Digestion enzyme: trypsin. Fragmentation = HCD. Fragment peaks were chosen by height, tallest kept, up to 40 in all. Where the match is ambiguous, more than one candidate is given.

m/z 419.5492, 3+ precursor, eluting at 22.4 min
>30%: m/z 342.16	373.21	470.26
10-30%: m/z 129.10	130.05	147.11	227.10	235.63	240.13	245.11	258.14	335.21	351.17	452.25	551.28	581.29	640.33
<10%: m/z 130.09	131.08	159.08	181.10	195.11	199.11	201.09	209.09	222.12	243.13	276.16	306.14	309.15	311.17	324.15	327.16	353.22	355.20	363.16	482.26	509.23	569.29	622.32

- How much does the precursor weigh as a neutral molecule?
  Neutral mass = 3 × (m/z − 1.00728) = 1255.626 Da.

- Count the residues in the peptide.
  The peptide has 11 residues.

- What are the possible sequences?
  EKLESAEPPEK 99%

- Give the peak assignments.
  y1-H2O+ 129.10
y1-NH3+ 130.09
internal SA-CO 131.08
y1+ 147.11
internal SA 159.08
internal PP 195.11
internal EP-CO 199.11
internal AE 201.09
internal EP-H2O 209.09
internal EP 227.10
y4++ 235.63
b2-H2O+ 240.13
internal LE 243.13
b2+ 258.14
y2+ 276.16
internal EPP-H2O 306.14
internal EPP 324.15
b3-H2O+ 353.22
y3-H2O+ 355.20
y3+ 373.21
y4-H2O+ 452.25
y4+ 470.26
b4-H2O+ 482.26
b5-H2O+ 569.29
y5-H2O+ 581.29
b6-H2O+ 640.33

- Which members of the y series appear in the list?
  y1, y2, y3 and y4.

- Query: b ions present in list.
  b2.

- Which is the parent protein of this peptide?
  AT-rich interactive domain-containing protein 3A (ARID3A, Q99856), residues 451 to 461.